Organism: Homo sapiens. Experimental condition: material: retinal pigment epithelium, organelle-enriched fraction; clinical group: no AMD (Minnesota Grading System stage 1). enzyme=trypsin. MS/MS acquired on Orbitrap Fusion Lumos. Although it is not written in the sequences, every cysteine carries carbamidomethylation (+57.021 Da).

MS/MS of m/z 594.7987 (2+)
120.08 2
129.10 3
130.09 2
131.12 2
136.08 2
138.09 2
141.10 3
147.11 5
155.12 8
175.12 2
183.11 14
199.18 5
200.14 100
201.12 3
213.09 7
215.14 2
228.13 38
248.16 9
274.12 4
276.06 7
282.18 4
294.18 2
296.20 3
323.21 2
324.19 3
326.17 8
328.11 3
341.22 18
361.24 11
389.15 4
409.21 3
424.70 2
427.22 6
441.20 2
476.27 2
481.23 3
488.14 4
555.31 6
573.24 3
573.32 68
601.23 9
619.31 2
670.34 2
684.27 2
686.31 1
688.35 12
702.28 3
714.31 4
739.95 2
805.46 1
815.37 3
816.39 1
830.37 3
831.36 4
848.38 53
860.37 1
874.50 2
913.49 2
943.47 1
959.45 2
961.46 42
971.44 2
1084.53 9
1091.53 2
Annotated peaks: 147.11 -> y1 +K, 248.16 -> y2 +T, 361.24 -> y3 +L, 476.27 -> y4 +D, 573.32 -> y5 +P, 688.35 -> y6 +D, 848.38 -> y7 +C, 424.70 -> y7++, 961.46 -> y8 +I, 481.23 -> y8++, 228.13 -> b2 +NL, 341.22 -> b3 +I, 129.10 -> y1-H2O, 130.09 -> y1-NH3, 555.31 -> y5-H2O, 670.34 -> y6-H2O, 830.37 -> y7-H2O, 831.36 -> y7-NH3, 323.21 -> b3-H2O, 324.19 -> b3-NH3, 200.14 -> a2, 213.09 -> int(DP), 215.14 -> int(LT), 274.12 -> int(IC), 276.06 -> int(CD), 326.17 -> int(PDL), 328.11 -> int(DPD), 389.15 -> int(ICD), 427.22 -> int(PDLT), 441.20 -> int(DPDL), 488.14 -> int(CDPD)
Proposed peptides:
1. NLICDPDLTK [almost certain, 99%]
Elemental formula: C50H85N13O18S
Calculated mass: 1187.5856 Da
Error: -2.3 ppm
Cleavages seen: 8 of 9
Protein: Retinol dehydrogenase 5 (RDH5, Q92781)
Protein positions: 254-263
Taxon: Homo sapiens
Observed mass: 1187.583 Da
Specificity: one end was not made by the enzyme
Residues whose order the peaks leave open: N1-L2